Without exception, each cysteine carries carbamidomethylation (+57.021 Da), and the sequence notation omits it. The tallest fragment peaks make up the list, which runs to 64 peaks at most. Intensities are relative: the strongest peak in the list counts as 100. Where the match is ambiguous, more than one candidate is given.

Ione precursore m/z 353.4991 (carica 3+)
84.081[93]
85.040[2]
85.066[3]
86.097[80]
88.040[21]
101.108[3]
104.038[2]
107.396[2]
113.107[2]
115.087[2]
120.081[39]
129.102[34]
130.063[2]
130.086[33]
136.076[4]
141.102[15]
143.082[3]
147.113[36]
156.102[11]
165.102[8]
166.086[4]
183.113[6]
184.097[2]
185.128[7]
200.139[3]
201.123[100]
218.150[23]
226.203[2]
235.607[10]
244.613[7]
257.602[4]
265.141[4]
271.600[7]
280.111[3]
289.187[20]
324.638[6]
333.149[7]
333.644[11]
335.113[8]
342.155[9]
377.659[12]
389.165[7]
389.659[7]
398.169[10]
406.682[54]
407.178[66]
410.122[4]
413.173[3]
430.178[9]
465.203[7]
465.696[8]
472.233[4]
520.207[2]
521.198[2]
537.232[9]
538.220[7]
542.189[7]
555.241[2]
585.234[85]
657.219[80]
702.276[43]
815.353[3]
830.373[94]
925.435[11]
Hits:
1. DIFQDIAAK + a calcium ion in place of two protons (+37.947 Da) (site open) 0.90
Fragment ions: {"imm K-NH3": 84.081, "imm L/I": 86.097, "a1+": 88.040, "imm K": 101.108, "AA-CO internal": 115.087, "imm F": 120.081, "y1-H2O+": 129.102, "y1-NH3+": 130.086, "AA internal": 143.082, "y1+": 147.113, "IA internal": 185.128, "y2-H2O+": 200.139, "a2+": 201.123, "y2+": 218.150, "y3+": 289.187, "y6-H2O++": 333.149, "y6-NH3++": 333.644, "y6++": 342.155, "y7-H2O++": 406.682, "y7-NH3++": 407.178, "y8++": 472.233, "y5-H2O+": 537.232, "y5-NH3+": 538.220, "IFQD(ca) internal": 542.189, "y5+": 555.241, "b5+": 657.219, "y7+": 830.373}

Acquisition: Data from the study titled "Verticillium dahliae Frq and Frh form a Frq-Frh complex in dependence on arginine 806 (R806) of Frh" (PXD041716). Organism(s): Verticillium dahliae JR2. Sample details: strain: JR2; material: mycelium; medium: simulated xylem medium; time: 2 days; extract: GFP pull-down eluate. The enzyme used for digestion was trypsin. Instrument: Q Exactive HF. Charge deconvolution was applied to those fragments whose charge was readable.